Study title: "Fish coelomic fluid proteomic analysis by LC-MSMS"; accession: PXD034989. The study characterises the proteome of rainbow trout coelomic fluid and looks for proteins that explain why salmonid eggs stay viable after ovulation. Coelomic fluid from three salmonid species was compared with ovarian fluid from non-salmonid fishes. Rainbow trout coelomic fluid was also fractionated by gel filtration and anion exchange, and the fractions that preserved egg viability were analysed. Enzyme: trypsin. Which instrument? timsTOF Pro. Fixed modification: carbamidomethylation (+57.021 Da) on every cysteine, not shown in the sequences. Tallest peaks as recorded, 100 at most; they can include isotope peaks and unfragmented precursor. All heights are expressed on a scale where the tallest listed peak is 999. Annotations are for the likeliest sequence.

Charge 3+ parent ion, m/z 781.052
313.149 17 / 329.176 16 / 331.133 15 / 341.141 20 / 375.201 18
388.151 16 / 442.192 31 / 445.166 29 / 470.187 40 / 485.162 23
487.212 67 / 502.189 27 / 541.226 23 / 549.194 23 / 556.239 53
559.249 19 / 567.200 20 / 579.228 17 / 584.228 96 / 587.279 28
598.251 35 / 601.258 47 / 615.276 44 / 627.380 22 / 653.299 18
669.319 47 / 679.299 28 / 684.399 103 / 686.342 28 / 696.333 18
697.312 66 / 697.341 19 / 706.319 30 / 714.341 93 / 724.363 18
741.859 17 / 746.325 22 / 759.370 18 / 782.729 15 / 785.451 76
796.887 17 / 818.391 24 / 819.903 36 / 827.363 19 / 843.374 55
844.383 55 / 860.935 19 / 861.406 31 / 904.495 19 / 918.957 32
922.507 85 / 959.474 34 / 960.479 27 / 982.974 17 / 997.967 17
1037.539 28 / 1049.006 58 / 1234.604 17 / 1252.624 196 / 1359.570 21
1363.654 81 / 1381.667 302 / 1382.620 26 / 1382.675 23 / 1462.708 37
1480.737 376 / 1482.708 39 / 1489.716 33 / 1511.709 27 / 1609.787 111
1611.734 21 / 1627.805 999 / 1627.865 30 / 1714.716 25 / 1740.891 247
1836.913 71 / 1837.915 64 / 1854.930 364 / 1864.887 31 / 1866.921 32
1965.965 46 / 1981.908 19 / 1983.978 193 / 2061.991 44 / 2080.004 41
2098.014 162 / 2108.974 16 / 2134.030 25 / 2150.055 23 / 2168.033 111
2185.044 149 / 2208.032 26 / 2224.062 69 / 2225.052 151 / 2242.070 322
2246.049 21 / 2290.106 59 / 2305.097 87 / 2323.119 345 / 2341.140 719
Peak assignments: 627.380 [y6] | 684.399 [y7] | 785.451 [y8] | 922.507 [y9] | 1037.539 [y10] | 1252.624 [y12] | 1381.667 [y13] | 1480.737 [y14] | 1627.805 [y15] | 1740.891 [y16] | 1854.930 [y17] | 1983.978 [y18] | 2098.014 [y19] | 2185.044 [y20] | 2242.070 [y21] | 487.212 [b5] | 601.258 [b6] | 714.341 [b7] | 861.406 [b8] | 1981.908 [b19] | 904.495 [y9-H2O] | 1234.604 [y12-H2O] | 1363.654 [y13-H2O] | 1609.787 [y15-H2O] | 1836.913 [y17-H2O] | 918.957 [y17-H2O²⁺] | 1965.965 [y18-H2O] | 2080.004 [y19-H2O] | 2168.033 [y20-NH3] | 2224.062 [y21-H2O] | 2225.052 [y21-NH3] | 341.141 [b4-NH3] | 470.187 [b5-NH3] | 584.228 [b6-NH3] | 696.333 [b7-H2O] | 697.312 [b7-NH3] | 844.383 [b8-NH3] | 686.342 [a7] | 2341.140 [prec] | 313.149 [int(TGGP)] | 375.201 [int(NIF)] | 445.166 [int(SNEN)] | 1382.675 [y13 isotope] | 1837.915 [y17-H2O isotope]
Leading candidate: VGSNENIFVESQDHTGGPLNVK (prob. 99%)
Calculated monoisotopic mass: 2340.1346 Da | Intensity explained: 75% | Backbone bonds with an ion: 16 of 21 | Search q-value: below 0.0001 | Neutral mass: 2340.134 Da | Order not shown by the fragments: S11-Q12, G17-L19, N20-K22